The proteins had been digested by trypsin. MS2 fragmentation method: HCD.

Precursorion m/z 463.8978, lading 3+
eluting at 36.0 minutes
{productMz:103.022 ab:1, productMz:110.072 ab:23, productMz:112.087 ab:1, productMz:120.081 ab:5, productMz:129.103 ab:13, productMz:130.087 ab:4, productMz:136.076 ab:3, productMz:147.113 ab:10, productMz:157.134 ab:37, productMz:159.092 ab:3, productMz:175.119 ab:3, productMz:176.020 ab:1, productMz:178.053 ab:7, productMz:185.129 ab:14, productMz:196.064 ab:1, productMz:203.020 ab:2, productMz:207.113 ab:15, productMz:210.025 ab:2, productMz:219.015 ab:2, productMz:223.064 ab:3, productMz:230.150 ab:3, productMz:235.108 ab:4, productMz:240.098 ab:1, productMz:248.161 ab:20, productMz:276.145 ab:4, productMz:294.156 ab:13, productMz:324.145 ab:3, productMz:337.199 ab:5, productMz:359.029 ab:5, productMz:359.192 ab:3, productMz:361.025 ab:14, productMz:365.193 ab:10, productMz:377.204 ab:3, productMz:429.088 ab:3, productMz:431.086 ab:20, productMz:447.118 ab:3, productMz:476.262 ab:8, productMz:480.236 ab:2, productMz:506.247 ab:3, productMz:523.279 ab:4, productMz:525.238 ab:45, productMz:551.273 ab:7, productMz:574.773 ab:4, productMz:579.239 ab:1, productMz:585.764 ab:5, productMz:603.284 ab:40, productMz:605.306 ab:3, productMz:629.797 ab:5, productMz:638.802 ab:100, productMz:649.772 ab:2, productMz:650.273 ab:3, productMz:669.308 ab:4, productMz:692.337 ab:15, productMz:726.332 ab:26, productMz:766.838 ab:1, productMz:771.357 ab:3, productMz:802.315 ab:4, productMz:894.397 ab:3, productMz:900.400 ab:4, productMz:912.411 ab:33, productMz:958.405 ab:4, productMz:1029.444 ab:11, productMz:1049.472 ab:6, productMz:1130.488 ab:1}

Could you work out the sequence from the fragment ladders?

The precursor at m/z 463.8978 with charge 3+ has a neutral mass of 1388.672 Da.

We read the y series from the C-terminus, starting from water plus a proton (19.018):
y1 147.113: +128.095 = K
y2 248.161: +101.048 = T
y3 377.204: +129.043 = E
y4 506.247: +129.043 = E
y5 669.308: +163.061 = Y
y6 726.332: +57.024 = G
y7 912.411: +186.079 = W
y8 1049.472: +137.061 = H
From: last y ion; to: whole peptide (MH+); difference: 340.21 = an unread stretch

Combined: [340.21]HWGYEETK. These steps give only the mass of each gap.

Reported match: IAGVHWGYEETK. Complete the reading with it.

Gap 340.21 -> IAGV (340.211)
Total: 1388.672 Da calculated, 1388.672 Da from the precursor.

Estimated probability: 0.99
Assignments:
ion	m/z
y1	147.11
y2	248.16
y3	377.20
y4	506.25
y5	669.31
y6	726.33
y7	912.41
y8	1049.47
y8^2+	525.24
y9^2+	574.77
y10^2+	603.28
y11^2+	638.80
b2	185.13
y1-18	129.10
y1-17	130.09
y2-18	230.15
y3-18	359.19
y7-18	894.40
y11-18^2+	629.80
a2	157.13
internal GVH	294.16
internal HW	324.15
internal AGVH	365.19
internal GVHW	480.24
imm(H)	110.07
imm(Y)	136.08
imm(W)	159.09